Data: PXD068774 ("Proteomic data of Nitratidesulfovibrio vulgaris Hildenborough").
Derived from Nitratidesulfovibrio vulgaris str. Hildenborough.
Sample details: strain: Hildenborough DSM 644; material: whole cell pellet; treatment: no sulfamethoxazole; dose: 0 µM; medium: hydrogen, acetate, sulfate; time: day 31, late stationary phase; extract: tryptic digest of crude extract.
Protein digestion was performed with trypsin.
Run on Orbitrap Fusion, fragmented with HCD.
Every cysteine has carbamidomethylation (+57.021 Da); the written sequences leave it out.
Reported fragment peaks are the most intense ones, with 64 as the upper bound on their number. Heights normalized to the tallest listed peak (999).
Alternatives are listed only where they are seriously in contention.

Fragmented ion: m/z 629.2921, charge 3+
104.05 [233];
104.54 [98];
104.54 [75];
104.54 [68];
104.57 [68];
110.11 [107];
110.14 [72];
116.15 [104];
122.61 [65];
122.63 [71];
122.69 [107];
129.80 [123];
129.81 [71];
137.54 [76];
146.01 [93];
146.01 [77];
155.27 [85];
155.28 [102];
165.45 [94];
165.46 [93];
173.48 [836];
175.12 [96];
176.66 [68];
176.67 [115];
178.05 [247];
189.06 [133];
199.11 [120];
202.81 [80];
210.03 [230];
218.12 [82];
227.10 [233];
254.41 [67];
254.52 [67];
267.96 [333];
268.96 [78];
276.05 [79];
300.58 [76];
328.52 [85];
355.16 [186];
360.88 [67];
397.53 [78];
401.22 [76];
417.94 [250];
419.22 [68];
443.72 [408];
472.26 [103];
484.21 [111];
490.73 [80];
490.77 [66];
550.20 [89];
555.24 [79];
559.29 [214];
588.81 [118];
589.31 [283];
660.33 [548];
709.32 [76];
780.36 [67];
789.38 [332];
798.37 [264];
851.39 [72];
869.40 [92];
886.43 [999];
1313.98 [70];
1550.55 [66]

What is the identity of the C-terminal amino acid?
Residue: arginine (R).

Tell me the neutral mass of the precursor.
By the relation M = (m/z − 1.00728) × 3, M is 1884.854 Da.

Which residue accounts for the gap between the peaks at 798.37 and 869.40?
The two peaks differ by 71.03; this matches alanine (A), residue mass 71.04.

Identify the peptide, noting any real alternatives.
  APEQEATAAMPETSAPER (0.99)

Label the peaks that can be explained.
104.05 Imm-M
175.12 y1
355.16 int. PEQ
401.22 y3
443.72 y8(2+)
472.26 y4
484.21 int. PEQE
555.24 b5
559.29 y5
660.33 y6
709.32 b7-H2O
780.36 b8-H2O
789.38 y7
798.37 b8
851.39 b9-H2O
869.40 b9
886.43 y8

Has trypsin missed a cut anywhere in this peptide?
The peptide contains none.

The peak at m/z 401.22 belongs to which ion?
The annotation at m/z 401.22 is y3, which stands for the last 3 residues (PER), charge 1+.

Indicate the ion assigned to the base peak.
The signal at m/z 886.43 is annotated y8: the last 8 residues (PETSAPER), charge 1+.

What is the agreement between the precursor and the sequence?
Theoretical m/z 629.2914; mass error +1.1 ppm.